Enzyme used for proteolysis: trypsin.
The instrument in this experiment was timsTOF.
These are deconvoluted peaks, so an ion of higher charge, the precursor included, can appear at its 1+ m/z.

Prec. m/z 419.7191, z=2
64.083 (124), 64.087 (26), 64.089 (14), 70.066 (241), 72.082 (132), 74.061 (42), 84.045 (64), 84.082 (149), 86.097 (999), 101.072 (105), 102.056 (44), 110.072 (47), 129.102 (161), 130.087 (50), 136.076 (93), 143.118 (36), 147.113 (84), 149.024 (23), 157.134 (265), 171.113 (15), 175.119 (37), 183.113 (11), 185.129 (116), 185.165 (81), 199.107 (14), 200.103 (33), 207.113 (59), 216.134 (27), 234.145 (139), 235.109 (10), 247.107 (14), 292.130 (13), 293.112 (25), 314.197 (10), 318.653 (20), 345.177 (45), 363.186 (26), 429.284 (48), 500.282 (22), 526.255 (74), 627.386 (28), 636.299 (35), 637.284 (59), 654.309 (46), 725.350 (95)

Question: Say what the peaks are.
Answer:
imm E-H2O	84.045
imm K-NH3	84.082
imm L/I	86.097
imm Q	101.072
imm E	102.056
y1-H2O	129.102
y1-NH3	130.087
imm Y	136.076
y1	147.113
a2	157.134
b2	185.129
int(AQ)	200.103
y2-H2O	216.134
y2	234.145
int(QY)	292.130
int(YE)	293.112
y5-H2O²⁺	318.653
y3-H2O	345.177
y3	363.186
y4	526.255
y5-H2O	636.299
y5-NH3	637.284
y5	654.309
y6	725.350

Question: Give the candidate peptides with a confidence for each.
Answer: LAQYESK, confident, 98%

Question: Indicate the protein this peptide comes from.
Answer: Elongation factor 1-beta (Eef1b, O70251), residues 123 to 129 (other genes whose proteins hold it: 1).

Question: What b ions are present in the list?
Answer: b2.

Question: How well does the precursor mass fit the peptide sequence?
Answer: The m/z should be 419.7189 in theory, so the error is +0.5 ppm.